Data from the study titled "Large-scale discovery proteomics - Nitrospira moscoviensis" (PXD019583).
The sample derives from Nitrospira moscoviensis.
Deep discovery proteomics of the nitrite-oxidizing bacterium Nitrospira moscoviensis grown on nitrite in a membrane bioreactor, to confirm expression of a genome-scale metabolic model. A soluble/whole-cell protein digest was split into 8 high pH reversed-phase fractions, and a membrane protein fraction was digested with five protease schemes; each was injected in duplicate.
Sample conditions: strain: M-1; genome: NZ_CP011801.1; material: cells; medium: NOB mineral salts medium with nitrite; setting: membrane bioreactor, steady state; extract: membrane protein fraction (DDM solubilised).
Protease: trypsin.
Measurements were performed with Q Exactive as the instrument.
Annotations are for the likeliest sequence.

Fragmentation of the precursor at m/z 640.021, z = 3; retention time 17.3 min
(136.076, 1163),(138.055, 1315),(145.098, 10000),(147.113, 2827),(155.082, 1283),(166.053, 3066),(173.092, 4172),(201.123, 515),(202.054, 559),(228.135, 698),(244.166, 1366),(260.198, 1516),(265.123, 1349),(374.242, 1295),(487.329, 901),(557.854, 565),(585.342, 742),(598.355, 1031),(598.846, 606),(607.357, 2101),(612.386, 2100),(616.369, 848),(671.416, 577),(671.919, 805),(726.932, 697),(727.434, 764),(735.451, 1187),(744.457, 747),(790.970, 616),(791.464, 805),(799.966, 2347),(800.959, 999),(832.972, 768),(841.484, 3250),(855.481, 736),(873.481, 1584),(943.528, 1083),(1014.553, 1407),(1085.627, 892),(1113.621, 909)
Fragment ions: {"147.113": "y1 +K", "260.198": "y2 +L", "374.242": "y3 +N", "487.329": "y4 +L", "244.166": "y4++", "616.369": "y5 +E", "744.457": "y6 +K", "557.854": "y9++ +RTL", "671.416": "y11++ +QV", "735.451": "y12++ +Q", "799.966": "y13++ +E", "873.481": "y14++ +M[+15.9949]", "173.092": "b2 +TA", "598.355": "y5-H2O", "727.434": "y6-NH3", "726.932": "y12-NH3++", "790.970": "y13-H2O++", "791.464": "y13-NH3++", "841.484": "y14-CH4SO++", "155.082": "b2-H2O", "145.098": "a2", "228.135": "int. QV", "671.919": "y11++ M+1"}
Peptide call: TAM[+15.9949]EQQVRTLKELNLK (prob. 99%)
Calculated monoisotopic mass: 1917.0353 Da | Matched intensity: 66% | Cleavages seen: 11 of 15 | Residues the ladder does not order: T1-A2, Q6-V7, R8-L10